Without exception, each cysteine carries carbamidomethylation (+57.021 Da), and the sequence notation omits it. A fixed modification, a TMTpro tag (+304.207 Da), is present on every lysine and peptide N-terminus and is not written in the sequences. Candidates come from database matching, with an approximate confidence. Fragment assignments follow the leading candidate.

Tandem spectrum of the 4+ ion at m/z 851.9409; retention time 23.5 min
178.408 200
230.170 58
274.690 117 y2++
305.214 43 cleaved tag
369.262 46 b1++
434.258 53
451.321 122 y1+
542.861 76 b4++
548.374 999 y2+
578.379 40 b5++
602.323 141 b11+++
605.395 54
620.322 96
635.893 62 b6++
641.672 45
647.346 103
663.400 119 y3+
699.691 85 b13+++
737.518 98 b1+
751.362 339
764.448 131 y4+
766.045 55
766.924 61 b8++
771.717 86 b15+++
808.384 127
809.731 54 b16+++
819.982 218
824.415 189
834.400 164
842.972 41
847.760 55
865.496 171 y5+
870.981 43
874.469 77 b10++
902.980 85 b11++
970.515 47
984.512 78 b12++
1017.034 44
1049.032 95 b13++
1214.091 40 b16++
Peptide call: KPLHADM[+15.9949]DTNGYETDNLTTDPK (firm)
PTMs: oxidation on M7
Monoisotopic mass: 3403.7387 Da
Precursor mass error: -1.2 ppm
Explained intensity: 59%
Cleavages seen: 16 of 21
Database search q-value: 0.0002
From protein: Mesoderm induction early response protein 1 (MIER1, Q8N108)
Residues: 435-456
Order not shown by the fragments: P2-H4, M7-D8, T9-N10, T14-D15

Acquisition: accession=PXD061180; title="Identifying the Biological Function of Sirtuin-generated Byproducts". Biological source: Homo sapiens. Protein digestion was performed with trypsin. For these measurements the instrument was Orbitrap Fusion Lumos and fragmentation was done by HCD.